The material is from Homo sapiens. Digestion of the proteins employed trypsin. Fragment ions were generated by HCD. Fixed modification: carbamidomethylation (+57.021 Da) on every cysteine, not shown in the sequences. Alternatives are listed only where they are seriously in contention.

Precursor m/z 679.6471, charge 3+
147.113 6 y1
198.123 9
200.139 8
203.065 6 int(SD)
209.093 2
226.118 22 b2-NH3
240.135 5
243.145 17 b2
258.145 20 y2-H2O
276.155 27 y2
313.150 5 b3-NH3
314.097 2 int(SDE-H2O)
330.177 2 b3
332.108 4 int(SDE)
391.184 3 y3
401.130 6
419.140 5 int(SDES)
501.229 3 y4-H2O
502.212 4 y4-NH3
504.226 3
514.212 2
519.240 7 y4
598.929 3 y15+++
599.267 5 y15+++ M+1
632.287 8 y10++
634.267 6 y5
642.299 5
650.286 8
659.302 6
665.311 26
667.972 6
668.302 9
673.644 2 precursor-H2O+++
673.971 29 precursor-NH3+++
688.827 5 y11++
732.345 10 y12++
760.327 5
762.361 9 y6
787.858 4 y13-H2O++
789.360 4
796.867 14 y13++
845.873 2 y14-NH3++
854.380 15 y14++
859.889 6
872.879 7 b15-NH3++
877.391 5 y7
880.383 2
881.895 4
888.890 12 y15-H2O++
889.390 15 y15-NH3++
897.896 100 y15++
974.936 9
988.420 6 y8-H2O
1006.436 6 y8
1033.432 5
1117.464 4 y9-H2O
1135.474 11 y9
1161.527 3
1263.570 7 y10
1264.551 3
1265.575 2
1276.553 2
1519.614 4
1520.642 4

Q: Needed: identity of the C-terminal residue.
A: K, that is, lysine.

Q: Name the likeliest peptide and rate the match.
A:
- (+43.01)-AKSDESIKEEDKDQDEK, confident